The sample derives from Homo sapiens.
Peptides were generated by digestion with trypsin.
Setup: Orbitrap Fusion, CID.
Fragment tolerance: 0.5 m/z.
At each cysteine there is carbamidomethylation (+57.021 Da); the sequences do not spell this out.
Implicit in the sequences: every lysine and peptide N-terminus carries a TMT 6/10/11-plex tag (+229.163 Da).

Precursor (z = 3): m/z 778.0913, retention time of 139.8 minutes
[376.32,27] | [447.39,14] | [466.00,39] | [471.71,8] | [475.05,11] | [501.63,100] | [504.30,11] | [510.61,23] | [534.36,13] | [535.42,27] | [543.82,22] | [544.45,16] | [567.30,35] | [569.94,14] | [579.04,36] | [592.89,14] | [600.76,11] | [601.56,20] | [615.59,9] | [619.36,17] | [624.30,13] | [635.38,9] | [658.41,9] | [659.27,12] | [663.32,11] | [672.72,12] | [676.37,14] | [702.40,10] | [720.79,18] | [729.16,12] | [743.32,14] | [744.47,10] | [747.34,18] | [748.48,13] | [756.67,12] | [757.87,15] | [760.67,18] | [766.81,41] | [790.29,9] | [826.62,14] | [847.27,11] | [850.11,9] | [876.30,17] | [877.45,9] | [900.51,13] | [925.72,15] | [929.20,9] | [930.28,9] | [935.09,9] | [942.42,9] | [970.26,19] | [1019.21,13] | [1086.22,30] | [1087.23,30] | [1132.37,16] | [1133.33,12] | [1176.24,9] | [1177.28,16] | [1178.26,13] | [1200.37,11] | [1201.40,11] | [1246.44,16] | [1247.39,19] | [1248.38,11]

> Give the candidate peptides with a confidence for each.
SSVCLATALNPIEQDQK (confident)

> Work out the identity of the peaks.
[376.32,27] [y1] | [447.39,14] [?] | [466.00,39] [?] | [471.71,8] [?] | [475.05,11] [?] | [501.63,100] [?] | [504.30,11] [y2] | [510.61,23] [?] | [534.36,13] [?] | [535.42,27] [?] | [543.82,22] [y7++] | [544.45,16] [?] | [567.30,35] [b9++] | [569.94,14] [?] | [579.04,36] [?] | [592.89,14] [?] | [600.76,11] [y8++] | [601.56,20] [?] | [615.59,9] [?] | [619.36,17] [y3] | [624.30,13] [?] | [635.38,9] [?] | [658.41,9] [?] | [659.27,12] [?] | [663.32,11] [b4 or b11-H2O++] | [672.72,12] [?] | [676.37,14] [?] | [702.40,10] [?] | [720.79,18] [?] | [729.16,12] [?] | [743.32,14] [y11++] | [744.47,10] [?] | [747.34,18] [y4] | [748.48,13] [?] | [756.67,12] [?] | [757.87,15] [?] | [760.67,18] [?] | [766.81,41] [?] | [790.29,9] [?] | [826.62,14] [?] | [847.27,11] [b6] | [850.11,9] [?] | [876.30,17] [y5] | [877.45,9] [y5 isotope] | [900.51,13] [?] | [925.72,15] [?] | [929.20,9] [?] | [930.28,9] [?] | [935.09,9] [?] | [942.42,9] [?] | [970.26,19] [?] | [1019.21,13] [?] | [1086.22,30] [y7] | [1087.23,30] [?] | [1132.37,16] [b9] | [1133.33,12] [b9 isotope] | [1176.24,9] [?] | [1177.28,16] [?] | [1178.26,13] [?] | [1200.37,11] [y8] | [1201.40,11] [?] | [1246.44,16] [b10] | [1247.39,19] [?] | [1248.38,11] [?]

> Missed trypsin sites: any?
No, none.

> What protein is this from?
Serine/threonine-protein kinase SMG1 (SMG1, Q96Q15), residues 1296 to 1312.

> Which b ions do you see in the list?
b6, b9 and b10.

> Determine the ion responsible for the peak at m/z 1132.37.
The peak at m/z 1132.37 is the ion b9, which here means the first 9 residues (SSVCLATAL), charge 1+.